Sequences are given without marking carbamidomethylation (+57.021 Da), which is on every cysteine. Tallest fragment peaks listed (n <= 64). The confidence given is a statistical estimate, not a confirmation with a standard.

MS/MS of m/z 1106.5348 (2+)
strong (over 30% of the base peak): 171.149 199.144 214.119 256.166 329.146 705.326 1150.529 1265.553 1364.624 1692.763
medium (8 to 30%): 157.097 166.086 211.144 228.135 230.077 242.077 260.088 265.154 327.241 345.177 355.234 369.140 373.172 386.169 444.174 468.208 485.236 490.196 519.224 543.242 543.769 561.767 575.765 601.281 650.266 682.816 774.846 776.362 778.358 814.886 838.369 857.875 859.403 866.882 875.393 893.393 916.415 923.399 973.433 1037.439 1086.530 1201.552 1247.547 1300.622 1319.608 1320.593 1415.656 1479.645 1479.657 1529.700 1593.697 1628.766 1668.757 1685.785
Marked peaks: 166.086 -> y(1), 265.154 -> y(2), 260.088 -> b(3), 373.172 -> b(4), 705.326 -> b(7), 776.362 -> b(8), 923.399 -> b(9), 1037.439 -> b(10), 519.224 -> b(10)^2, 1150.529 -> b(11), 575.765 -> b(11)^2, 1265.553 -> b(12), 1364.624 -> b(13), 682.816 -> b(13)^2, 1479.645 -> b(14), 1593.697 -> b(15), 1692.763 -> b(16), 875.393 -> b(17)^2, 242.077 -> b(3)-H2O, 859.403 -> b(9)-CH4SO, 1086.530 -> b(11)-CH4SO, 1201.552 -> b(12)-CH4SO, 1247.547 -> b(12)-H2O, 1300.622 -> b(13)-CH4SO, 1415.656 -> b(14)-CH4SO, 1529.700 -> b(15)-CH4SO, 1628.766 -> b(16)-CH4SO, 838.369 -> b(16)-NH3^2, 1685.785 -> b(17)-CH4SO, 866.882 -> b(17)-NH3^2, 916.415 -> b(18)-NH3^2, 345.177 -> a(4), 157.097 -> VG internal, 171.149 -> VV-CO internal, 199.144 -> VV internal, 214.119 -> NV internal, 228.135 -> NL internal, 230.077 -> DN internal, 256.166 -> VGV internal, 329.146 -> VDN internal, 355.234 -> VGVV internal, 386.169 -> DNVG internal, 444.174 -> DVDN internal, 490.196 -> M(ox)NLD internal
Likeliest peptide: DSGIKGM(ox)AM(ox)NLDVDNVGVVVF
Match confidence: 99%
Formula: C94H154N24O33S2
Mass error: -0.0 ppm
Explained intensity: 79%
Bond coverage: 15 of 20
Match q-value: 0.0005
From protein: ATP synthase subunit alpha, mitochondrial (atp-1, Q9XXK1)
Location: 84-104
Taxon: Caenorhabditis elegans
Precursor neutral mass: 2211.055 Da

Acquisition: This one is from Caenorhabditis elegans. The sample: strain: syp-4::ha(ie29); gfp::cosa-1(meIs8); genotype: HA-tagged SYP-4, GFP-tagged COSA-1; material: meiotic nuclei from germline; time: young adult (48 hours after L1); medium: peptone-enriched nematode growth medium with E. coli OP50; treatment: bait: anti-HA antibody (SYP-4::HA); extract: anti-HA immunoprecipitation, in-gel digestion. The protein sample was treated with chymotrypsin for digestion.